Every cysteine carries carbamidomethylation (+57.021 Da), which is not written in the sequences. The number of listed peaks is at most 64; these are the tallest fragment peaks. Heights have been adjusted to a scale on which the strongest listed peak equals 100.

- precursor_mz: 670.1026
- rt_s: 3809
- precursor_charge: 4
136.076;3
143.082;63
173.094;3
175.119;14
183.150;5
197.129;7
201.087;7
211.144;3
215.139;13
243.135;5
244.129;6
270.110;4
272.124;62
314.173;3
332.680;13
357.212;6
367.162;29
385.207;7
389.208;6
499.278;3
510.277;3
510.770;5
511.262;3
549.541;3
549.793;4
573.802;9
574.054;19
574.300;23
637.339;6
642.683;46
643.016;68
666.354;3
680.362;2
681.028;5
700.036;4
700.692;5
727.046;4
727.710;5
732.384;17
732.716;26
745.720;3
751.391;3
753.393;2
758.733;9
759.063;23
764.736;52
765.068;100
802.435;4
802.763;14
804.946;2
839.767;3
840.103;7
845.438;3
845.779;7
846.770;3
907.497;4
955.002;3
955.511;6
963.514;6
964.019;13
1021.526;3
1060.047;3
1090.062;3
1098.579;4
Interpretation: AAELPPGN(deam)YRLVVFELENFQ(deam)GRR
Est. probability: 0.35
Other candidates: AAELPPGN(deam)YRLVVFELEN(deam)FQGRR 0.35
Neutral mass: 2676.381 Da
Fragment assignments (top candidate): {"immonium Y": 136.076, "b2": 143.082, "internal AE-28": 173.094, "y1": 175.119, "internal LP-28": 183.150, "internal AE": 201.087, "internal LP": 211.144, "internal EL-28": 215.139, "internal EL": 243.135, "a3": 244.129, "internal PGN(deam)": 270.110, "b3": 272.124, "internal AEL": 314.173, "y5(2+)": 332.680, "internal PPGN(deam)": 367.162, "b4": 385.207, "y4-18": 499.278, "y8(2+)": 510.770, "y15(3+)": 643.016, "y18(3+)": 732.716, "y19(3+)": 765.068, "y20(3+)": 802.763, "y21(3+)": 845.779, "y15-18(2+)": 955.002, "y15-17(2+)": 955.511, "y15(2+)": 964.019, "y16(2+)": 1021.526, "y18-17(2+)": 1090.062, "y18(2+)": 1098.579}

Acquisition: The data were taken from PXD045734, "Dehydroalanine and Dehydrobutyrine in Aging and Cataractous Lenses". The sample under study is from Homo sapiens. Sample details: material: lens fiber cells; extract: urea-insoluble fraction; lens region: outer nucleus. Protein digestion was performed with trypsin. Instrument: Q Exactive, HCD.